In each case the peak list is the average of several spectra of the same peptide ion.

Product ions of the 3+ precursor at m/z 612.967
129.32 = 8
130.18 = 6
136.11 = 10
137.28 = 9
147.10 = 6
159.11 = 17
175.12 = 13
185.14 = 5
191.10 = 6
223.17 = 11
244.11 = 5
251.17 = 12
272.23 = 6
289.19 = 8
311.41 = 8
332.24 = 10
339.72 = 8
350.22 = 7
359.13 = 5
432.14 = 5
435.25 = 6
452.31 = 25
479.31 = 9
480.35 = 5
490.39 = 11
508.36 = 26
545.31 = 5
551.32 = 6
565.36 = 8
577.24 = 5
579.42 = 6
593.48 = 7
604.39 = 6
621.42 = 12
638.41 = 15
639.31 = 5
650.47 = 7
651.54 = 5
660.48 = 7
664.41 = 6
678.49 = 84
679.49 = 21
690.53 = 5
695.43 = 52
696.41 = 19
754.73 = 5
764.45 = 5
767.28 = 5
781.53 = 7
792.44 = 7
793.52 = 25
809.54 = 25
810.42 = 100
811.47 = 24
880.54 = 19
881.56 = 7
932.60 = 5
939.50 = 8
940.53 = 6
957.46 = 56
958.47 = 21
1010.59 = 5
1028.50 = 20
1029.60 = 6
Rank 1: HIVSAIGMAFN[+0.9840]GWYNR
Posterior probability: 99%
Modifications: deamidation on N11
Peak labels: 175.12 [y1]; 289.19 [y2]; 452.31 [y3]; 638.41 [y4]; 695.43 [y5]; 810.42 [y6]; 957.46 [y7]; 479.31 [y7++]; 1028.50 [y8]; 251.17 [b2]; 350.22 [b3]; 508.36 [b5]; 621.42 [b6]; 678.49 [b7]; 809.54 [b8]; 880.54 [b9]; 272.23 [y2-NH3]; 435.25 [y3-NH3]; 792.44 [y6-H2O]; 939.50 [y7-H2O]; 332.24 [b3-H2O]; 490.39 [b5-H2O]; 660.48 [b7-H2O]; 223.17 [a2]; 593.48 [a6]; 650.47 [a7]; 136.11 [imm(Y)]; 159.11 [imm(W)]; 639.31 [y4 13C]; 679.49 [b7 13C]; 696.41 [y5 13C]; 811.47 [y6 13C]; 881.56 [b9 13C]; 958.47 [y7 13C]; 1029.60 [y8 13C]

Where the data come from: The sample material stems from Zea mays. The data were collected using HCD fragmentation. Fragments were measured at unit resolution, so match them within 0.5 m/z.